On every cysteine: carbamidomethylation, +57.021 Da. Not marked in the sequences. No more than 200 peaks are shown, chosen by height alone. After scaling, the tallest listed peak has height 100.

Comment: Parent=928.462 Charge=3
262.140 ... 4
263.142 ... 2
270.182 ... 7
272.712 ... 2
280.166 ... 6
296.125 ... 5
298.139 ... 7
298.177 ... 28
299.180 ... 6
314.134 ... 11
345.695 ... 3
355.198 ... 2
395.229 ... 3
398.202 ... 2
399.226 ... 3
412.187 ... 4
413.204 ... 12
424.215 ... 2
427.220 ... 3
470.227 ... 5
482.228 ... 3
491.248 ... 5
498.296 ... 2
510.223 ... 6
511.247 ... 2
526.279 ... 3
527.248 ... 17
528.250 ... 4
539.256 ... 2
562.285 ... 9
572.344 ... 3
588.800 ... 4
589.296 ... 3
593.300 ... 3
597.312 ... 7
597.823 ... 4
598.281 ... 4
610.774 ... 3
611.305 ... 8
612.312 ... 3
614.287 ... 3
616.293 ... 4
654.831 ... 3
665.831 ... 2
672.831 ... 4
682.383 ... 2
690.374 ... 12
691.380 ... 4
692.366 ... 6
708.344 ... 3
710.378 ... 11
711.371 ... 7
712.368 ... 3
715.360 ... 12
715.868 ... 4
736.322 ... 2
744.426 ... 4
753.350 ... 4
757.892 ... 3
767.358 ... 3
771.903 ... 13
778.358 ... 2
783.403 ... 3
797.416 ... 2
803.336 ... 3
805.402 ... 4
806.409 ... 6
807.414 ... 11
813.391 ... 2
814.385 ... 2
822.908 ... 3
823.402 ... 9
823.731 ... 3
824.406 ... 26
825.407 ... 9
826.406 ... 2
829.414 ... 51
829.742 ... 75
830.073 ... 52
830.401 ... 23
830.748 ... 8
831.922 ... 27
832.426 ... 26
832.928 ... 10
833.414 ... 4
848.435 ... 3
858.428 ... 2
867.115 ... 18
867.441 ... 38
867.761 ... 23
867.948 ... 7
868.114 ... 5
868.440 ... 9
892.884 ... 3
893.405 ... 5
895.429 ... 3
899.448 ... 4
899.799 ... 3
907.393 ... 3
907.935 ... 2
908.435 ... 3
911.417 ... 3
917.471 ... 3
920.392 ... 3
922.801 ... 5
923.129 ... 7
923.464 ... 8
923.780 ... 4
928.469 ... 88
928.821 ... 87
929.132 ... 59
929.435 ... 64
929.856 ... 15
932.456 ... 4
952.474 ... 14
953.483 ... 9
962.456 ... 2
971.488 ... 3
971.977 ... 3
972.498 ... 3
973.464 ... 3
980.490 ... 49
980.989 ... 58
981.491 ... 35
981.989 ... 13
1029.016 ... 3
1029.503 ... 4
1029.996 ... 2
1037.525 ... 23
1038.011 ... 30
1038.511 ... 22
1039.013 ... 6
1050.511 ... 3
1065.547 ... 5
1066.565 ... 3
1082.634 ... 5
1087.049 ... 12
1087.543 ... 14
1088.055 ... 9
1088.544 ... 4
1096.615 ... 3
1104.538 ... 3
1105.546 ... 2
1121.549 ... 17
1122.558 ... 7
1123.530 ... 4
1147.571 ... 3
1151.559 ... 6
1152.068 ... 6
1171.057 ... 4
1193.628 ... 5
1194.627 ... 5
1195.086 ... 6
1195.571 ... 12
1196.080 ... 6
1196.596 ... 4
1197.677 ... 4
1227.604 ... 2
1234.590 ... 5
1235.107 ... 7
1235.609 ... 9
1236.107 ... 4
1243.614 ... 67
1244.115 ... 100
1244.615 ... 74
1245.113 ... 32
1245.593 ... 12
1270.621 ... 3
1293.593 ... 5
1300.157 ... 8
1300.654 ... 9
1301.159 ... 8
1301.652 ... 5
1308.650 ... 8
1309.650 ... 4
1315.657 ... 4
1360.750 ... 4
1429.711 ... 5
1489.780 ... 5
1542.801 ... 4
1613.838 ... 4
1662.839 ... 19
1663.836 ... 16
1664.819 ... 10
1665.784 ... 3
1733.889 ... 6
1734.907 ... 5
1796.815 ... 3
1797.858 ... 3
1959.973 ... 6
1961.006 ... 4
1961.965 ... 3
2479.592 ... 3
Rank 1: SPLPSEVNPEAPSGLDQLFDKATQDK - 99%
PTMs: none
Formula: C121H191N31O44
Share of listed intensity explained: 67%
Backbone bonds with an ion: 20 of 25
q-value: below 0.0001
What each peak is: 262.140 is y2; 270.182 is a3; 280.166 is b3-H2O; 296.125 is internal PSE-H2O; 298.139 is internal PEA; 298.177 is b3; 299.180 is b3 M+1; 314.134 is internal PSE; 345.695 is y6++; 355.198 is internal PSGL; 395.229 is b4; 412.187 is internal NPEA; 413.204 is internal PSEV; 427.220 is internal LPSE; 470.227 is internal PSGLD; 482.228 is internal PEAPS; 491.248 is y4; 527.248 is internal PSEVN; 528.250 is internal PSEVN M+1; 562.285 is y5; 588.800 is y10-NH3++; 593.300 is b6-H2O; 597.312 is y10++; 598.281 is internal PSGLDQ; 611.305 is b6; 612.312 is b6 M+1; 654.831 is y11++; 682.383 is a7; 690.374 is y6; 691.380 is y6 M+1; 692.366 is b7-H2O; 710.378 is b7; 711.371 is y12++; 783.403 is y14++; 805.402 is y7; 806.409 is b8-H2O; 822.908 is y15-H2O++; 823.402 is y15-NH3++; 824.406 is b8; 825.407 is b8 M+1; 826.406 is b8 M+2; 829.414 is y23+++; 829.742 is y23+++ M+1; 830.073 is y23+++ M+2; 830.401 is y23+++ M+3; 831.922 is y15++; 832.426 is y15++ M+1; 832.928 is y15++ M+2; 858.428 is y16-H2O++; 867.441 is y16++; 867.948 is y16++ M+1; 922.801 is parent-NH3+++; 923.129 is parent-NH3+++ M+1; 923.464 is parent-NH3+++ M+2; 928.469 is parent+++; 952.474 is y8; 953.483 is y8 M+1; 971.488 is y18-H2O++; 971.977 is y18-NH3++; 980.490 is y18++; 980.989 is y18++ M+1; 981.491 is y18++ M+2; 981.989 is y18++ M+3; 1037.525 is y19++; 1050.511 is b10; 1065.547 is y9; 1087.049 is y20++; 1087.543 is y20++ M+1; 1104.538 is b11-NH3; 1105.546 is b11-NH3 M+1; 1121.549 is b11; 1122.558 is b11 M+1; 1151.559 is y21++; 1152.068 is y21++ M+1; 1193.628 is y10; 1194.627 is y10 M+1; 1195.086 is y22++; 1234.590 is y23-H2O++; 1235.107 is y23-NH3++; 1235.609 is y23-NH3++ M+1; 1236.107 is y23-NH3++ M+2; 1243.614 is y23++; 1244.115 is y23++ M+1; 1244.615 is y23++ M+2; 1245.113 is y23++ M+3; 1300.157 is y24++; 1300.654 is y24++ M+1; 1301.159 is y24++ M+2; 1301.652 is y24++ M+3; 1308.650 is y11; 1309.650 is y11 M+1; 1662.839 is y15; 1663.836 is y15 M+1; 1733.889 is y16; 1959.973 is y18; 1961.965 is b19-NH3

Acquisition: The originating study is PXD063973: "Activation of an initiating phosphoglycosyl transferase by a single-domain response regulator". This one is from Myxococcus xanthus DK 1622. Experimental condition: strain: DK1622 background; material: cells. Digest: trypsin. Spectra were acquired by HCD fragmentation; the instrument was Orbitrap Exploris 480.